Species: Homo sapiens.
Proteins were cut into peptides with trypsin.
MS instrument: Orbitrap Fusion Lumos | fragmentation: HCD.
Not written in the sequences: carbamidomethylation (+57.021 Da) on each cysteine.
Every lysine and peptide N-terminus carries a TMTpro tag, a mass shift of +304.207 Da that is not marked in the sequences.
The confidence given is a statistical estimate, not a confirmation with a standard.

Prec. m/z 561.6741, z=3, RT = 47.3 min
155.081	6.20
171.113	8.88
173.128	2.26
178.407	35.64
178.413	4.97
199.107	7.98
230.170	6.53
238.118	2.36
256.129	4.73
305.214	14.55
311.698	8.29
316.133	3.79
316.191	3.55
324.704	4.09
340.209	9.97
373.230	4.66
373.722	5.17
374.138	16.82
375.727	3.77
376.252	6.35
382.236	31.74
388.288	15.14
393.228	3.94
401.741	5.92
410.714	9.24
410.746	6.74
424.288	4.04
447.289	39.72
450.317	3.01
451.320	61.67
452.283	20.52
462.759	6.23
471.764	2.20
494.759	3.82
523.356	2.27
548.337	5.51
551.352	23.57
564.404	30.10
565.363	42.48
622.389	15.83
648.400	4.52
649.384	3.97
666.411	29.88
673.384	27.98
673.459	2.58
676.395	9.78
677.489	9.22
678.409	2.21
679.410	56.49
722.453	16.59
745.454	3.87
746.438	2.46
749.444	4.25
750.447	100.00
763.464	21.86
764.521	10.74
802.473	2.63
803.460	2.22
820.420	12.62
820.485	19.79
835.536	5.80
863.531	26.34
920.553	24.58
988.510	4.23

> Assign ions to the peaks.
155.081 int. GP
171.113 int. VA
199.107 int. PT
238.118 int. GPT-H2O
256.129 int. GPT
305.214 cleaved tag
324.704 y3-H2O++
373.230 y4-H2O++
373.722 y4-NH3++
382.236 y4++
401.741 y5-H2O++
410.746 y5++
424.288 a1
451.320 y1
452.283 b1
523.356 a2
548.337 y2-NH3
551.352 b2
565.363 y2
622.389 b3
648.400 y3-H2O
649.384 y3-NH3
666.411 y3
679.410 b4
722.453 a5
745.454 y4-H2O
746.438 y4-NH3
750.447 b5
763.464 y4
802.473 y5-H2O
803.460 y5-NH3
820.485 y5
835.536 a6
863.531 b6
920.553 b7

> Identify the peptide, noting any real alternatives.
{"FVAGALGPTNK": "99%"}